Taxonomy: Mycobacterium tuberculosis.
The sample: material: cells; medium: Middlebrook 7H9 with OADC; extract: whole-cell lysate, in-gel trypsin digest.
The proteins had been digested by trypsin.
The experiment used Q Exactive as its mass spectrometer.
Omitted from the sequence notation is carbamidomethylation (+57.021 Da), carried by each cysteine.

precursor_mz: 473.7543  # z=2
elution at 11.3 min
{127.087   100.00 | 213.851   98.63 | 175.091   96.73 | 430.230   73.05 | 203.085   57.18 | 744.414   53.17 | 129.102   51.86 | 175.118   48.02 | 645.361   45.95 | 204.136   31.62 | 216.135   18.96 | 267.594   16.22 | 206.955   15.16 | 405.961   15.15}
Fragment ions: y2 204.136; y4 430.230; y6 645.361; y7 744.414; b2 203.085; y1-18 129.102; a2 175.091; internal SK 216.135
Ranked matches:
  AMVSKPEGK | confident, 99%
Chemical formula: C40H71N11O13S; Protein match: Cytochrome c oxidase subunit 2 (ctaC, P9WP69); Position in protein: 188-196; Precursor neutral mass: 945.494 Da